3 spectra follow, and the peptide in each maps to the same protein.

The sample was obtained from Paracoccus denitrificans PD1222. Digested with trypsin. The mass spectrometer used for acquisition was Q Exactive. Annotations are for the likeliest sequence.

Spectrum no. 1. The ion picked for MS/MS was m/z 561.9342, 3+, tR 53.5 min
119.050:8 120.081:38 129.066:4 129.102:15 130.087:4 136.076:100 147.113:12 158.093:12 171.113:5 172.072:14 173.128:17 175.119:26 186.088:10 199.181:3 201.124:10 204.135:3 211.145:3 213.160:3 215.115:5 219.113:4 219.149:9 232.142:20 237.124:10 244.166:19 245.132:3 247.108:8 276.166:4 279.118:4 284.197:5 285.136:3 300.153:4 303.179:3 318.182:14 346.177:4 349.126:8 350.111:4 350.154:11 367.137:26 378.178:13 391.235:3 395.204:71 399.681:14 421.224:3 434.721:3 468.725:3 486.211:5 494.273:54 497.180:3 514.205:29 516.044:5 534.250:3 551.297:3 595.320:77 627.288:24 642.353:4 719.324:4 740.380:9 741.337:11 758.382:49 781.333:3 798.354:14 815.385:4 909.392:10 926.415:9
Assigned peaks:
175.119: y1
232.142: y2
395.204: y3
494.273: y4
595.320: y5
758.382: y6
367.137: b3
514.205: b4
627.288: b5
741.337: b6
798.354: b7
399.681: b7^2
926.415: b8
158.093: y1-NH3
215.115: y2-NH3
378.178: y3-NH3
740.380: y6-H2O
434.721: y7-H2O^2
349.126: b3-H2O
350.111: b3-NH3
497.180: b4-NH3
781.333: b7-NH3
909.392: b8-NH3
486.211: a4
172.072: int(NG)
173.128: int(TV-CO)
186.088: int(GQ)
201.124: int(TV)
285.136: int(HF)
120.081: imm(F)
136.076: imm(Y)
ID: DNHFLNGQYTVYGR (confident, 99%)

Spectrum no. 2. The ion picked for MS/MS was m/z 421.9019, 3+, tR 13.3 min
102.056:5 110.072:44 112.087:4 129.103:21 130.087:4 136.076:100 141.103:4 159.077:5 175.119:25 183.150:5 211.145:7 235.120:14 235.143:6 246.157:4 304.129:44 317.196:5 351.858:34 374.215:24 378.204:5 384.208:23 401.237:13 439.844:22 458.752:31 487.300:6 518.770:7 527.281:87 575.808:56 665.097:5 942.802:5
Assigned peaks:
175.119: y1
246.157: y2
317.196: y3
374.215: y4
487.300: y5
401.237: y8^2
458.752: y9^2
527.281: y10^2
351.858: y10^3
575.808: y11^2
384.208: y11^3
211.145: b2
518.770: y10-NH3^2
183.150: a2
159.077: int(GT)
235.120: int(PH)
110.072: imm(H)
112.087: imm(R-NH3)
ID: LPHDRGTLGAAR (confident, 99%)

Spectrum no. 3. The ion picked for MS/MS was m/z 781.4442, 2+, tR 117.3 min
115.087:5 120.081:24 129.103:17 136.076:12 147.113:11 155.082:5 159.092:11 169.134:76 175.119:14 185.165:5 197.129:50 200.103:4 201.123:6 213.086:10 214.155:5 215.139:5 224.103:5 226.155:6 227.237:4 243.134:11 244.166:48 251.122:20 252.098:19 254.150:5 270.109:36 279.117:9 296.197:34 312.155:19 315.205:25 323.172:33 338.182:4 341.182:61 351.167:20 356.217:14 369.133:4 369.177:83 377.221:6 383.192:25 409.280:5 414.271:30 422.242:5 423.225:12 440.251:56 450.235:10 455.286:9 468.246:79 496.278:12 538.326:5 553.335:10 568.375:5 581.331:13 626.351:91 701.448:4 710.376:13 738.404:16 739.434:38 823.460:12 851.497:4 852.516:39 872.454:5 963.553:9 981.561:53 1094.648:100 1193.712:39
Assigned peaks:
147.113: y1
244.166: y2
315.205: y3
414.271: y4
626.351: y6
739.434: y7
852.516: y8
981.561: y9
1094.648: y10
1193.712: y11
270.109: b3
369.177: b4
468.246: b5
581.331: b6
710.376: b7
823.460: b8
129.103: y1-H2O
226.155: y2-H2O
963.553: y9-H2O
252.098: b3-H2O
351.167: b4-H2O
450.235: b5-H2O
341.182: a4
440.251: a5
553.335: a6
155.082: int(GP)
169.134: int(PV-CO)
197.129: int(PV)
213.086: int(PD)
215.139: int(IE-CO)
243.134: int(IE)
254.150: int(GPV)
296.197: int(PVV)
312.155: int(PDV)
356.217: int(IEL)
383.192: int(PDVA)
409.280: int(PVVI)
455.286: int(VIEL)
538.326: int(PVVIE)
ID: DGPVVIELLPDVAPK (confident, 99%)

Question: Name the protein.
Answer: Peptidyl-prolyl cis-trans isomerase (Pden_1917, A1B3B7).

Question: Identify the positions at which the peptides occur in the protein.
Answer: DGPVVIELLPDVAPK (17-31), LPHDRGTLGAAR (95-106), DNHFLNGQYTVYGR (123-136).

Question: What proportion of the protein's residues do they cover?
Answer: The coverage comes to 41 of 169 residues, or 24%.